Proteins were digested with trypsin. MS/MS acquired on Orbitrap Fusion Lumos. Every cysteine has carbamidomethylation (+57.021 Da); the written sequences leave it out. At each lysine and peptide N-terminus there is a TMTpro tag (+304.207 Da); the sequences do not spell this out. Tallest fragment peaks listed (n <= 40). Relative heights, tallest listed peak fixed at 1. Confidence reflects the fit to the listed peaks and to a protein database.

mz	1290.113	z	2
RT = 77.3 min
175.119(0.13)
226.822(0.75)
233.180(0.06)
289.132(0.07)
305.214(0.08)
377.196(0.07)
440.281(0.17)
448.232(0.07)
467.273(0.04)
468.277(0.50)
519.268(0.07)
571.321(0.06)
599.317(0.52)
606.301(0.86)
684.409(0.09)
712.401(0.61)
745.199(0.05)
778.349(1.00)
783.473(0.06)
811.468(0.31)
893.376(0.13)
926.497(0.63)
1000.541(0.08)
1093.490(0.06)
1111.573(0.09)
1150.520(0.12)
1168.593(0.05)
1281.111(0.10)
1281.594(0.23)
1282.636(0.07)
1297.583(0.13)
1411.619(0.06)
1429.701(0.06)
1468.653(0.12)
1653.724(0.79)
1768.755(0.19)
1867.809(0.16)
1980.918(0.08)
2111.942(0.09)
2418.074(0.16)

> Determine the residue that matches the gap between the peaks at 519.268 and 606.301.
Subtraction gives 87.033, which matches the residue mass of serine (S) (87.032).

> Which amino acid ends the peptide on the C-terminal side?
R (arginine).

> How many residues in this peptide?
It contains 22 residues.

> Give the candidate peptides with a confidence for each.
  YMLVDGQGNFGSIDGDSAAAMR, 99%

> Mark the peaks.
778.35 → y8
606.30 → y6
1653.72 → y17
926.50 → b5
712.40 → b3
599.32 → b2
468.28 → b1
811.47 → b4
1281.59 → p-NH3²⁺
1768.76 → y18
440.28 → a1
1867.81 → y19
893.38 → y9
175.12 → y1
1297.58 → y13
1468.65 → y15
1150.52 → y12
1281.11 → p-H2O²⁺
1111.57 → b7
2111.94 → y21
684.41 → a3
1980.92 → y20
305.21 → tag ion
1282.64 → b9
289.13 → y2-NH3
377.20 → y3
519.27 → y5
448.23 → y4
1411.62 → y14
783.47 → a4
1429.70 → b10
1093.49 → y11
571.32 → a2
1168.59 → b8

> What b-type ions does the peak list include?
b1, b2, b3, b4, b5, b7, b8, b9 and b10.

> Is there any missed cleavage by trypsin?
It has none.

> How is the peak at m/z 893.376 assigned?
What appears at m/z 893.376 is y9, namely the last 9 residues (DGDSAAAMR), charge 1+.

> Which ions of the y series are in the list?
y1, y3, y4, y5, y6, y8, y9, y11, y12, y13, y14, y15, y17, y18, y19, y20 and y21.